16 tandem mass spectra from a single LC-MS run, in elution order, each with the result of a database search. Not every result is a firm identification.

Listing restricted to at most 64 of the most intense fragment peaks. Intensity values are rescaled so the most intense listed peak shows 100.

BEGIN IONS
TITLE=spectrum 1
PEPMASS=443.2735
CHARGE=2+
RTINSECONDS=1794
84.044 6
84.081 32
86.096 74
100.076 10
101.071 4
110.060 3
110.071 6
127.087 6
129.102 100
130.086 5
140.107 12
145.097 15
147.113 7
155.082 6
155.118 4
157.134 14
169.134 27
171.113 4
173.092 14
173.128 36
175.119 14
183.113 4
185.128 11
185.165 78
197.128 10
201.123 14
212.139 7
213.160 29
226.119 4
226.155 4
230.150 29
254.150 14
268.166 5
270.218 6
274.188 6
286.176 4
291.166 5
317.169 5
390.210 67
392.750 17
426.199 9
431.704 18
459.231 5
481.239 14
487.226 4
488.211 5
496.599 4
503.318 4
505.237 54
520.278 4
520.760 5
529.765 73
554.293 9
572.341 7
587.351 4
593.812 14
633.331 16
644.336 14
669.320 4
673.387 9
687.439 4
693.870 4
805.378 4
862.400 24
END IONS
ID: TPK[Propionyl]IVSGK
Chance of being right: 40%
Neutral mass: 884.532 Da
Peak identities: {"y(1)+": 147.113, "y(3)+": 291.166, "y(5)+": 503.318, "y(6)+": 687.439, "y(7)++": 392.750, "y(1)-H2O+": 129.102, "y(1)-NH3+": 130.086, "a(2)+": 171.113, "imm(K-NH3)": 84.081, "imm(L/I)": 86.096}

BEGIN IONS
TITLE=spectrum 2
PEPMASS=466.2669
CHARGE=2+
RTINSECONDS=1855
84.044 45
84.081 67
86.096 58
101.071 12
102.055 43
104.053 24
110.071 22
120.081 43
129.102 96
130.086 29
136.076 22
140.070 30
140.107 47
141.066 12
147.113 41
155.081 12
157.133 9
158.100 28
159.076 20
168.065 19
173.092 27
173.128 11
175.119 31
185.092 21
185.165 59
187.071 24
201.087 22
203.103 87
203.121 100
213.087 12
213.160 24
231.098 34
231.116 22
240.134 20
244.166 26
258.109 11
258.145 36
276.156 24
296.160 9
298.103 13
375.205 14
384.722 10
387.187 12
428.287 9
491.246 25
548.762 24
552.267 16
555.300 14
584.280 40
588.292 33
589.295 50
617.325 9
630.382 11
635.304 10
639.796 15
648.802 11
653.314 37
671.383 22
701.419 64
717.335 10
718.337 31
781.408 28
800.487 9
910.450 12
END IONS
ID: MVATTK[Propionyl]PK
Chance of being right: 75%
Neutral mass: 930.519 Da
Peak identities: {"y(1)+": 147.113, "y(2)+": 244.166, "y(3)+": 428.287, "y(5)+": 630.382, "y(6)+": 701.419, "y(7)+": 800.487, "b(2)+": 231.116, "y(1)-H2O+": 129.102, "y(1)-NH3+": 130.086, "a(2)+": 203.121, "imm(K-NH3)": 84.081, "imm(M)": 104.053}

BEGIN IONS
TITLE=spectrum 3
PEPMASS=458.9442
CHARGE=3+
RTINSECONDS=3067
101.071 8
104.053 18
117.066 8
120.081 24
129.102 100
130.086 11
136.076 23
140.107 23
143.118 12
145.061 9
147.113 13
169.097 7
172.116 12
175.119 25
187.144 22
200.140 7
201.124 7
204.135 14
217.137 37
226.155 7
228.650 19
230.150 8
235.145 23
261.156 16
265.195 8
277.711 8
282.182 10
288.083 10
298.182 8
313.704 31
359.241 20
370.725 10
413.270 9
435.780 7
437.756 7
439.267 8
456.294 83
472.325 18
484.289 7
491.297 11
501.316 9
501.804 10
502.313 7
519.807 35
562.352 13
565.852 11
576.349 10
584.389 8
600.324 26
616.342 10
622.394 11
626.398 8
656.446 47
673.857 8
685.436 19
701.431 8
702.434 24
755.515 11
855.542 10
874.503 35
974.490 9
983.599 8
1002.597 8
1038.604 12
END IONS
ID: MLKKPK[Propionyl]FELGK
Chance of being right: 65%
Neutral mass: 1373.811 Da
Peak identities: {"y(1)+": 147.113, "y(2)+": 204.135, "y(7)+": 874.503, "y(7)++": 437.756, "y(8)+": 1002.597, "y(8)++": 501.804, "y(9)++": 565.852, "y(10)++": 622.394, "y(1)-H2O+": 129.102, "y(1)-NH3+": 130.086, "a(2)+": 217.137, "imm(M)": 104.053, "imm(F)": 120.081}

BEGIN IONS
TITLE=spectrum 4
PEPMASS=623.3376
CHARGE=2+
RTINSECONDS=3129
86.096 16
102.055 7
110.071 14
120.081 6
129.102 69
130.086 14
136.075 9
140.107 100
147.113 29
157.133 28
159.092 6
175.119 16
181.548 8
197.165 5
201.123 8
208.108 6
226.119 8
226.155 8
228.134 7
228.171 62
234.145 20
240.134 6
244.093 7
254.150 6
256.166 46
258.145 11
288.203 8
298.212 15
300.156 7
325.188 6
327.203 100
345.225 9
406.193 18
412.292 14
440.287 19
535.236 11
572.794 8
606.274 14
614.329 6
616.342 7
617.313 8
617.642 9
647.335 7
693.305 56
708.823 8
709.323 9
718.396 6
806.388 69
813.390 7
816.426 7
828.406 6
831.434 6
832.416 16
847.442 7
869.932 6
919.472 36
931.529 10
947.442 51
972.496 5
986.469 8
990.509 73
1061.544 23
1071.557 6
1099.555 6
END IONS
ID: K[Propionyl]AAIISAEGDSK
Chance of being right: 90%
Chemical formula: C53H92N14O20; Explained intensity: 63%; Neutral mass: 1244.661 Da; Order taken from the database: G9-D10
Peak identities: {"y(1)+": 147.113, "y(2)+": 234.145, "y(4)+": 406.193, "y(5)+": 535.236, "y(6)+": 606.274, "y(7)+": 693.305, "y(8)+": 806.388, "y(9)+": 919.472, "y(10)+": 990.509, "y(11)+": 1061.544, "b(2)+": 256.166, "b(3)+": 327.203, "b(4)+": 440.287, "b(11)+": 1099.555, "y(1)-H2O+": 129.102, "y(1)-NH3+": 130.086, "y(10)-H2O+": 972.496, "a(1)+": 157.133, "a(2)+": 228.171, "a(4)+": 412.292, "prec-H2O++": 614.329, "internal IS": 201.123, "internal AII": 298.212, "imm(L/I)": 86.096, "imm(E)": 102.055}

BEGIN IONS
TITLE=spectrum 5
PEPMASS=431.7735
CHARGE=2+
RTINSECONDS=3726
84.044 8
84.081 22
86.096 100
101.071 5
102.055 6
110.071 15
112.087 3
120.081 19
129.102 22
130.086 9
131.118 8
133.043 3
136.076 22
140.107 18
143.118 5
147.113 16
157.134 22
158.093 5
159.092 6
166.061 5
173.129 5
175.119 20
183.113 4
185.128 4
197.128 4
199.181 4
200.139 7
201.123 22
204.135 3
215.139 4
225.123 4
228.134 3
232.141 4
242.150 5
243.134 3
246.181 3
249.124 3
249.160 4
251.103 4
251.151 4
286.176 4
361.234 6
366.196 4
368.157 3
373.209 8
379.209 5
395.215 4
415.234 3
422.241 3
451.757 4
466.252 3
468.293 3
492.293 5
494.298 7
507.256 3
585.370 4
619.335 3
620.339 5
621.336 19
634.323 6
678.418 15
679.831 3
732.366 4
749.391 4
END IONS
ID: ALK[Propionyl]TFVK
Chance of being right: 55%
Neutral mass: 861.532 Da
Peak identities: {"y(1)+": 147.113, "y(2)+": 246.181, "y(4)+": 494.298, "y(5)+": 678.418, "b(2)+": 185.128, "y(1)-H2O+": 129.102, "y(1)-NH3+": 130.086, "a(2)+": 157.134, "imm(K-NH3)": 84.081, "imm(L/I)": 86.096, "imm(F)": 120.081}

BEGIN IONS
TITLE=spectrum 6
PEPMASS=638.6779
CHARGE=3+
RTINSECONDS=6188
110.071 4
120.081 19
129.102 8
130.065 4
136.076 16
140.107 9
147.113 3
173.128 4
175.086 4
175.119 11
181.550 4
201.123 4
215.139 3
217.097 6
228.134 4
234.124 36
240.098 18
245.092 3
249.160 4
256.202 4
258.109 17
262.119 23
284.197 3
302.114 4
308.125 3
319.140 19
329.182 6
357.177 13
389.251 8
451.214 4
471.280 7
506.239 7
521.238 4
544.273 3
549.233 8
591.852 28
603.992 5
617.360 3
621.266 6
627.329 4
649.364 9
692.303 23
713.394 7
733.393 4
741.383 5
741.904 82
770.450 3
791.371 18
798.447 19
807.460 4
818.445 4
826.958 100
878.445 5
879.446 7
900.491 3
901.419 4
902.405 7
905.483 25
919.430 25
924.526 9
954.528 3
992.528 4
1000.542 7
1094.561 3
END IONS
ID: NFGIGQDIQPK[Propionyl]RDLTR
Chance of being right: 85%
Chemical formula: C83H136N26O26; Explained intensity: 57%; Neutral mass: 1913.012 Da; Order taken from the database: I8-Q9, P10-D13, L14-T15
Peak identities: {"y(1)+": 175.119, "y(3)+": 389.251, "y(7)++": 471.280, "y(9)++": 591.852, "y(10)++": 649.364, "y(11)++": 713.394, "y(12)++": 741.904, "y(13)++": 798.447, "y(14)++": 826.958, "y(15)++": 900.491, "b(2)+": 262.119, "b(3)+": 319.140, "y(7)-NH3+": 924.526, "y(12)-NH3++": 733.393, "y(14)-NH3++": 818.445, "b(2)-NH3+": 245.092, "b(3)-NH3+": 302.114, "a(2)+": 234.124, "internal LT": 215.139, "internal GIG": 228.134, "internal QDI": 357.177, "imm(F)": 120.081}

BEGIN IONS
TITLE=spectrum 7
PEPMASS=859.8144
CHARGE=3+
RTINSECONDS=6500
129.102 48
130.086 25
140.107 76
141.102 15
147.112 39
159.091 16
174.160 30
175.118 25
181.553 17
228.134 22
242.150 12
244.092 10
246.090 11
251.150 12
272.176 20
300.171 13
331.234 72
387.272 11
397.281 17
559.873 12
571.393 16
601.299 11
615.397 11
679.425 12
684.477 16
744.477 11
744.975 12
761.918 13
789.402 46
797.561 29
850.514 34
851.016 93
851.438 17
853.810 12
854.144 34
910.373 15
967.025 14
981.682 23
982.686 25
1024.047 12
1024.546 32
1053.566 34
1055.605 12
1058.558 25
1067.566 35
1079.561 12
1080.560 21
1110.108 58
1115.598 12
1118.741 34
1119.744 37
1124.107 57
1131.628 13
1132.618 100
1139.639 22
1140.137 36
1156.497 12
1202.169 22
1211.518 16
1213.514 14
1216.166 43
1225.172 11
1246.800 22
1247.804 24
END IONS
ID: LWSTFHRPELVRPALENSLK[Propionyl]K
Chance of being right: 40%
Neutral mass: 2576.421 Da
Peak identities: {"y(1)+": 147.112, "y(2)+": 331.234, "y(9)+": 1055.605, "y(19)++": 1139.639, "b(2)+": 300.171, "b(12)++": 761.918, "b(16)++": 967.025, "b(17)++": 1024.047, "b(18)++": 1067.566, "b(19)++": 1124.107, "b(20)++": 1216.166, "y(1)-H2O+": 129.102, "y(1)-NH3+": 130.086, "b(18)-H2O++": 1058.558, "b(19)-NH3++": 1115.598, "a(2)+": 272.176, "prec-H2O+++": 853.810, "prec-NH3+++": 854.144, "imm(W)": 159.091, "y(19)++ M+1": 1140.137}

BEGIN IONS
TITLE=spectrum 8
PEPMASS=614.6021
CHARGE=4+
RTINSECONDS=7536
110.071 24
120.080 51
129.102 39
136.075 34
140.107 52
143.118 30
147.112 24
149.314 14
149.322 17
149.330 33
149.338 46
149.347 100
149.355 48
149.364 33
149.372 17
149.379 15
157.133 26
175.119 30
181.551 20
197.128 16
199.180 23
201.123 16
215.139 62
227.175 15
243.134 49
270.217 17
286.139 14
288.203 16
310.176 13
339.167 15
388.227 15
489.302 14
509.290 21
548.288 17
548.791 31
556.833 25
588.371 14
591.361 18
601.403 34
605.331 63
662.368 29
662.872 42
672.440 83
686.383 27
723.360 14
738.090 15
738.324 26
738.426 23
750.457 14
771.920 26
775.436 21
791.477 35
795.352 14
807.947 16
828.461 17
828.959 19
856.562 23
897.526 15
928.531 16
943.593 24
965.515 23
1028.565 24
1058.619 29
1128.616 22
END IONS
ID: LEVKPHALELPDK[Propionyl]HSLAFVVR isolated at M+1
Chance of being right: 90%
Chemical formula: C114H184N30O30; Explained intensity: 26%; Neutral mass: 2454.379 Da (M+1 peak); Order taken from the database: L1-E2, V3-K4, P5-A7, L8-E9, P11-D12, S15-L16, A17-V20
Peak identities: {"y(1)+": 175.119, "y(5)+": 591.361, "y(7)+": 791.477, "y(8)+": 928.531, "y(9)++": 556.833, "y(11)++": 662.872, "y(17)+++": 662.368, "y(19)+++": 738.090, "b(2)+": 243.134, "b(7)++": 388.227, "b(9)++": 509.290, "a(2)+": 215.139, "imm(H)": 110.071, "imm(F)": 120.080, "y(19)+++ M+1": 738.426}

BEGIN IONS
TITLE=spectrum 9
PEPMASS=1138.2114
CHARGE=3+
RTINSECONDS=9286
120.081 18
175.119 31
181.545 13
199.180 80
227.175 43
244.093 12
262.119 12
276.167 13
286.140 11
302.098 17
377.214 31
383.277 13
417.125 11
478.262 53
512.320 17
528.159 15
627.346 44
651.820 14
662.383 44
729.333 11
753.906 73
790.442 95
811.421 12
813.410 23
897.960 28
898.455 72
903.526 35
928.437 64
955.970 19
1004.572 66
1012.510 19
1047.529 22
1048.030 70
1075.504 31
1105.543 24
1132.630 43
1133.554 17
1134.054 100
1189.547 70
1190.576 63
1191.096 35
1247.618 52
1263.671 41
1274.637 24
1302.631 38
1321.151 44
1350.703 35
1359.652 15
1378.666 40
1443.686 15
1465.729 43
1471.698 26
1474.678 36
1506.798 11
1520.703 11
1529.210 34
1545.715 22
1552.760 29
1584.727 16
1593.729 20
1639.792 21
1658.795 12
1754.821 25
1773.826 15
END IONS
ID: RLLEDGEDFNLGDALDSSNSMQTIQK[Carbamidomethyl]TTTR
Chance of being right: 55%
Close rivals: RLLEDGEDFNLGDALDSSNSM[Carbamidomethyl]QTIQKTTTR (confidence 10%)
Neutral mass: 3411.612 Da
Peak identities for the first candidate: {"y(1)+": 175.119, "y(2)+": 276.167, "y(3)+": 377.214, "y(4)+": 478.262, "y(12)+": 1465.729, "y(13)+": 1552.760, "y(14)+": 1639.792, "y(15)+": 1754.821, "b(3)+": 383.277, "b(4)+": 512.320, "b(5)+": 627.346, "b(7)+": 813.410, "b(8)+": 928.437, "b(9)+": 1075.504, "b(10)+": 1189.547, "b(11)+": 1302.631, "b(11)++": 651.820, "b(12)+": 1359.652, "b(13)+": 1474.678, "b(14)+": 1545.715, "b(15)+": 1658.795, "b(16)+": 1773.826, "b(13)-NH3++": 729.333, "a(11)+": 1274.637, "internal GDA": 244.093, "internal LGD": 286.140, "internal EDG": 302.098, "internal DGED": 417.125, "imm(F)": 120.081}

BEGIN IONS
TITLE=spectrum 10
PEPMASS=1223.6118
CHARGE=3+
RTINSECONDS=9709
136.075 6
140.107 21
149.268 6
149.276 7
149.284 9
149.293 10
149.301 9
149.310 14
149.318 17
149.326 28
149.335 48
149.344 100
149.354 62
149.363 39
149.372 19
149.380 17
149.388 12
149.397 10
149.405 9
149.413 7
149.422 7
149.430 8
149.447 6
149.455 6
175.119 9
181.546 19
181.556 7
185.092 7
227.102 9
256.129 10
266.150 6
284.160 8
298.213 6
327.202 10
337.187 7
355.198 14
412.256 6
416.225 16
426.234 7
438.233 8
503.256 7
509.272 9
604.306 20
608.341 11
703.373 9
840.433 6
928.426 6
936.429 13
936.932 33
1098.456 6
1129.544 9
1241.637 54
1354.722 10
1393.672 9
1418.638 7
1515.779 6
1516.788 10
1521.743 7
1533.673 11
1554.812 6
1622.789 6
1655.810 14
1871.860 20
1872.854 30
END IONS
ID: APSVATVGSIC[Carbamidomethyl]DLNLK[Propionyl]IPEINSSDMSAHVTSPSGR isolated at M+2
Chance of being right: 40%
Neutral mass: 3667.814 Da (M+2 peak)
Peak identities: {"y(1)+": 175.119, "y(4)+": 416.225, "y(5)+": 503.256, "y(6)+": 604.306, "y(7)+": 703.373, "y(8)+": 840.433, "y(11)+": 1129.544, "y(14)+": 1418.638, "y(18)+": 1871.860, "y(18)++": 936.429, "b(3)+": 256.129, "b(4)+": 355.198, "b(5)+": 426.234, "b(4)-H2O+": 337.187, "b(6)-H2O+": 509.272, "b(7)-H2O+": 608.341, "a(4)+": 327.202, "y(18)++ M+1": 936.932, "y(18)+ M+1": 1872.854}

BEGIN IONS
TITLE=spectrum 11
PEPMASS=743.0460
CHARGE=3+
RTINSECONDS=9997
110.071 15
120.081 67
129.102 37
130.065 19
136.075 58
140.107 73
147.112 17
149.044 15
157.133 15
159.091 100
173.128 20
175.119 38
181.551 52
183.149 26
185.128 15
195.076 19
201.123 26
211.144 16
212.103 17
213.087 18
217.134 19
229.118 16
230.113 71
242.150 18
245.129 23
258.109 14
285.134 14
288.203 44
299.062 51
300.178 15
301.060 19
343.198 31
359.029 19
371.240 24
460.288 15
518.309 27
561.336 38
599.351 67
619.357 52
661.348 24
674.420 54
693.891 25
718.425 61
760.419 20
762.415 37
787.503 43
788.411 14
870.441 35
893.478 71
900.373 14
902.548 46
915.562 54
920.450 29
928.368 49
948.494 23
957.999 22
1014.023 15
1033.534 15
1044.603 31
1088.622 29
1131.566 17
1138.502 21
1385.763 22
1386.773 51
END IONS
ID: FHMYEGYPLWK[Propionyl]VTFPVR isolated at M+1
Chance of being right: 90%
Chemical formula: C110H152N24O24S; Explained intensity: 30%; Neutral mass: 2226.116 Da (M+1 peak); Order taken from the database: F1-H2, M3-Y7, P8-L9, P15-V16
Peak identities: {"y(1)+": 175.119, "y(3)+": 371.240, "y(4)+": 518.309, "y(5)+": 619.357, "y(6)+": 718.425, "y(7)+": 902.548, "y(8)+": 1088.622, "b(2)+": 285.134, "b(7)+": 928.368, "b(9)+": 1138.502, "a(7)+": 900.373, "imm(H)": 110.071, "imm(F)": 120.081, "imm(Y)": 136.075, "imm(W)": 159.091}

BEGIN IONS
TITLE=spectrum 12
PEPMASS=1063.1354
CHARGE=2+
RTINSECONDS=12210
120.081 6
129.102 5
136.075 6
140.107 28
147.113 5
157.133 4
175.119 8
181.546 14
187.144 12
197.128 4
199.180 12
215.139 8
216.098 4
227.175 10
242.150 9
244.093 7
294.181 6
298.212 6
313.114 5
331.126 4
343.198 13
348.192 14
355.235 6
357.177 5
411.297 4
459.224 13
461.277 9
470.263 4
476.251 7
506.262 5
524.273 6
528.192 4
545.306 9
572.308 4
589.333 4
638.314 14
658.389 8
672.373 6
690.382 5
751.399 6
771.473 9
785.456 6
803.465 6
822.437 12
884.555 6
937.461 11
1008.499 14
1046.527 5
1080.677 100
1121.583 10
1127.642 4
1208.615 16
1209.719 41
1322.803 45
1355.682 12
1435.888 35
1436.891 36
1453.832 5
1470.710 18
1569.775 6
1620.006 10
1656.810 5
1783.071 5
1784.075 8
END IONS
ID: TLQYK[Propionyl]LLEPVLLLGK[Propionyl]ER
Chance of being right: 90%
Chemical formula: C100H169N23O27; Explained intensity: 64%; Neutral mass: 2124.256 Da; Order taken from the database: T1-L2, P9-V10, G14-E16
Peak identities: {"y(1)+": 175.119, "y(4)+": 545.306, "y(5)+": 658.389, "y(6)+": 771.473, "y(7)+": 884.555, "y(9)+": 1080.677, "y(10)+": 1209.719, "y(11)+": 1322.803, "y(12)+": 1435.888, "y(13)+": 1620.006, "y(14)+": 1783.071, "b(2)+": 215.139, "b(3)+": 343.198, "b(4)+": 506.262, "b(5)+": 690.382, "b(6)+": 803.465, "b(2)-H2O+": 197.128, "b(5)-H2O+": 672.373, "b(6)-H2O+": 785.456, "a(2)+": 187.144, "internal LL-CO": 199.180, "internal LL": 227.175, "internal LQ": 242.150, "internal K[Propionyl]L": 298.212, "internal YK[Propionyl]": 348.192, "internal LGK[Propionyl]": 355.235, "internal K[Propionyl]LL": 411.297, "internal YK[Propionyl]L": 461.277, "internal QYK[Propionyl]": 476.251, "internal LQYK[Propionyl]": 589.333, "imm(Y)": 136.075, "y(12)+ M+1": 1436.891, "y(14)+ M+1": 1784.075}

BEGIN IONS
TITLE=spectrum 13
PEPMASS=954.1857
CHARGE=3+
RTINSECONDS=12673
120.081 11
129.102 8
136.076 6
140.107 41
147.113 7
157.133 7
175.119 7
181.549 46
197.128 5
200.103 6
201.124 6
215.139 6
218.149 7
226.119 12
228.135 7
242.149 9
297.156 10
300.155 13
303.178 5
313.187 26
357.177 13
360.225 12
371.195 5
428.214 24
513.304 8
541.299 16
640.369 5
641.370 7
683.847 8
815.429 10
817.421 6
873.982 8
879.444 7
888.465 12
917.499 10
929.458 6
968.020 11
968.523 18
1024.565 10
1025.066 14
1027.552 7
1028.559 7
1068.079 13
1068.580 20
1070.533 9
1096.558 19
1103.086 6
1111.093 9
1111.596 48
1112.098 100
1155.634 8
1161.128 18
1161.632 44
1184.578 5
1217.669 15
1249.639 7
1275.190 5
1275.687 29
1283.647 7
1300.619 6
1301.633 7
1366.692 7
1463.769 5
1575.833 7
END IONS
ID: AGK[Propionyl]DLVSSLTSGLLTIGDRFGGALDAAAK
Chance of being right: 40%
Neutral mass: 2859.535 Da
Peak identities: {"y(1)+": 147.113, "y(2)+": 218.149, "y(4)+": 360.225, "y(16)+": 1575.833, "y(23)++": 1111.093, "b(3)+": 313.187, "b(4)+": 428.214, "b(5)+": 541.299, "b(6)+": 640.369, "b(10)+": 1028.559, "y(1)-H2O+": 129.102, "y(2)-NH3+": 201.124, "a(5)+": 513.304, "imm(F)": 120.081}

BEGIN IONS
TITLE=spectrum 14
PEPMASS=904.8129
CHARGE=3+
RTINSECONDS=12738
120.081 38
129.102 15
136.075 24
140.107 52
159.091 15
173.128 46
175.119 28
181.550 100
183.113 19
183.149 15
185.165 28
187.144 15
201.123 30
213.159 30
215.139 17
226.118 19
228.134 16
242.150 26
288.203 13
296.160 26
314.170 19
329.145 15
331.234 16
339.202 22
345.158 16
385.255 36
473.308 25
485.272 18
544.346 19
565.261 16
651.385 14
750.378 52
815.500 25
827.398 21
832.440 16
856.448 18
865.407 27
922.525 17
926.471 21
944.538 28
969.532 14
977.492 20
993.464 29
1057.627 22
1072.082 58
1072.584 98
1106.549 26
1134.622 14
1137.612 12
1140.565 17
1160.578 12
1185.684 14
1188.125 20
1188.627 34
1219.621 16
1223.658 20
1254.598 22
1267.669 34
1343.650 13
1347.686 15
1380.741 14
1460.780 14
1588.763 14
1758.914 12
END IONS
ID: SLEGDLEDLKDQIAQLEASLAAAK[Propionyl]K
Chance of being right: 35%
Close rivals: SLEGDLEDLKDQIAQLEASLAAAKK[Propionyl] (confidence 5%)
Neutral mass: 2711.417 Da
Peak identities for the first candidate: {"y(2)+": 331.234, "y(4)+": 473.308, "y(5)+": 544.346, "y(8)+": 815.500, "y(9)+": 944.538, "y(10)+": 1057.627, "y(11)+": 1185.684, "b(2)+": 201.123, "y(1)-H2O+": 129.102, "b(2)-H2O+": 183.113, "a(2)+": 173.128}

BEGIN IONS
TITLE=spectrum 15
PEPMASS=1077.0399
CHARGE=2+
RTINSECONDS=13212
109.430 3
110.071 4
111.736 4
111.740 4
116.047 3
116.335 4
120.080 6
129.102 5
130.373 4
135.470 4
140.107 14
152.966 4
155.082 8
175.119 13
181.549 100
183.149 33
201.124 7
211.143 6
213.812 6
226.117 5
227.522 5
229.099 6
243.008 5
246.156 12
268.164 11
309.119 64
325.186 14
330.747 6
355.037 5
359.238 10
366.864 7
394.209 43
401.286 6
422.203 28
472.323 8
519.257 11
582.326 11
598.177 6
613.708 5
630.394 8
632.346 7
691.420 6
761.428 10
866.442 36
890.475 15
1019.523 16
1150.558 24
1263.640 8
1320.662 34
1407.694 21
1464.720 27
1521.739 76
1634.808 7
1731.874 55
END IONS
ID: GN[Ammonia-loss]GPLPLGGSGLMEEMSALLAR
Chance of being right: 70%
Neutral mass: 2152.065 Da
Peak identities: {"y(1)+": 175.119, "y(2)+": 246.156, "y(3)+": 359.238, "y(4)+": 472.323, "y(6)+": 630.394, "y(7)+": 761.428, "y(8)+": 890.475, "y(9)+": 1019.523, "y(10)+": 1150.558, "y(11)+": 1263.640, "y(12)+": 1320.662, "y(13)+": 1407.694, "y(14)+": 1464.720, "y(15)+": 1521.739, "y(16)+": 1634.808, "y(17)+": 1731.874, "y(17)++": 866.442, "b(4)+": 309.119, "b(5)+": 422.203, "b(6)+": 519.257, "a(5)+": 394.209, "internal GP": 155.082, "internal PL-CO": 183.149, "internal PL": 211.143, "internal GPL": 268.164, "internal PLGG": 325.186}

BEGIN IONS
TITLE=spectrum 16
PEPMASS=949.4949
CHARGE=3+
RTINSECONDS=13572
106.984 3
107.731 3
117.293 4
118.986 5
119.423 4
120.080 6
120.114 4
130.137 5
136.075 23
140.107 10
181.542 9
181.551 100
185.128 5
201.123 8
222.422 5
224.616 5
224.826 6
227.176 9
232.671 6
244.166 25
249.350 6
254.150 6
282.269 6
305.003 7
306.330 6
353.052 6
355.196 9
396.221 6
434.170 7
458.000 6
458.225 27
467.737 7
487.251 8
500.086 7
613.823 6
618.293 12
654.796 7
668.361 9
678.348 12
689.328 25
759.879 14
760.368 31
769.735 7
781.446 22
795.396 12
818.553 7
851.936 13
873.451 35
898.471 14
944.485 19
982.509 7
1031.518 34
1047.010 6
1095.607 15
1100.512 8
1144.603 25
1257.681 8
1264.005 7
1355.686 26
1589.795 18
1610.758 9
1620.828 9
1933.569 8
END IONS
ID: no peptide assigned
Neutral mass: 2845.463 Da

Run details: Species listed for the study: Escherichia coli and Homo sapiens. Experimental condition: strain: A549; material: cells; treatment: 4% formaldehyde fixation; dose: 1 mM labeling reagent; time: 30 min labeling; medium: Ham's F-12K with 10% FBS. The digesting enzyme was trypsin. The mass spectrometer used was Orbitrap Eclipse, with HCD as the fragmentation method.